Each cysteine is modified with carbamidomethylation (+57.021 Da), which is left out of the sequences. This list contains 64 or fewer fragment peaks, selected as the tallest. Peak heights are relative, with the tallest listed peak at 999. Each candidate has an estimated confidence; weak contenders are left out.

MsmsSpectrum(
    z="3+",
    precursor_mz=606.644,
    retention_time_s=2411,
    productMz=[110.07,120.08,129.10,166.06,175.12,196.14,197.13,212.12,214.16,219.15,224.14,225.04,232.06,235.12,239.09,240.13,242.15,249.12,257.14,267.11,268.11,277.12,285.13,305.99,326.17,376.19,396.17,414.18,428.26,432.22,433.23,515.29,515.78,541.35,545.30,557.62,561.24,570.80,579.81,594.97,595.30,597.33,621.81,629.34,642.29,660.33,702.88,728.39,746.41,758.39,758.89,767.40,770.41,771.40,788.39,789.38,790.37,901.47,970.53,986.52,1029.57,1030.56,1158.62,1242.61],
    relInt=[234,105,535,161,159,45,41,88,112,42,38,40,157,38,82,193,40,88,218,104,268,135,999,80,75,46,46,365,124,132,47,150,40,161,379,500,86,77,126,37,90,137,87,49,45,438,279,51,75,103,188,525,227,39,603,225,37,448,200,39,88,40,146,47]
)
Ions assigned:
ion	m/z
H immonium	110.07
F immonium	120.08
y1+	175.12
internal-LQ-CO	214.16
internal-LQ	242.15
internal-EF-CO	249.12
a2+	257.14
internal-HE	267.11
internal-EF	277.12
b2+	285.13
internal-EFV	376.19
b3-H2O+	396.17
b3+	414.18
y3+	432.22
y8++	515.29
y4+	545.30
y13+++	557.62
b4+	561.24
b9-H2O++	570.80
b9++	579.81
y10++	629.34
y5+	660.33
y11++	702.88
y12-H2O++	758.39
y12-NH3++	758.89
y12++	767.40
y6+	788.39
y7+	901.47
y8+	1029.57
y9+	1158.62
Suggested sequence: FHEFVEKLQDIQQ[Deamidated]R 60% / FHEFVEKLQDIQ[Deamidated]QR 35%
Localization is not certain.
Organism: Homo sapiens | Measured neutral mass: 1816.910 Da

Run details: Sample species: Homo sapiens. Protease used: trypsin. Fragment ions were generated by HCD.